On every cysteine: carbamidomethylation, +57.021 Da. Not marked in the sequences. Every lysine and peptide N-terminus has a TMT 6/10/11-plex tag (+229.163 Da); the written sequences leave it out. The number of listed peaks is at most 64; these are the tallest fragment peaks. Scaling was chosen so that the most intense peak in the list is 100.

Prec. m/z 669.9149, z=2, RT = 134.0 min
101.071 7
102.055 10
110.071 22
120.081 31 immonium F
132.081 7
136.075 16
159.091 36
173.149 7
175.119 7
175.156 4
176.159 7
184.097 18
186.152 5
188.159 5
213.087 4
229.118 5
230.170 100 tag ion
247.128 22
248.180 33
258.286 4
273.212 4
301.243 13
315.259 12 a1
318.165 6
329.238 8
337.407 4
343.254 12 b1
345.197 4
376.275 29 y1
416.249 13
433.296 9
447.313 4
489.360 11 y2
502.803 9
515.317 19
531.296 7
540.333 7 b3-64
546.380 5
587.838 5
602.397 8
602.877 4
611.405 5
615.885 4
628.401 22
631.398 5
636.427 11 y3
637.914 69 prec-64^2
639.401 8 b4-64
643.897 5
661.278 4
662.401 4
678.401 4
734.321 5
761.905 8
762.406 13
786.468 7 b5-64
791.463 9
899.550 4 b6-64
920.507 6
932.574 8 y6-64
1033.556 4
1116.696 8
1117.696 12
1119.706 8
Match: LM[Oxidation]NVFLK
Confidence: 0.65
Close rivals: VM[Oxidation]NIFLK (confidence 0.25)
Different peptides fit this precursor.
Neutral mass: 1337.815 Da

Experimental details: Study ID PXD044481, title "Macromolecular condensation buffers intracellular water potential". The analysed material came from Mus musculus. Proteolysis was carried out with trypsin. Instrument: Q Exactive; fragmentation: HCD.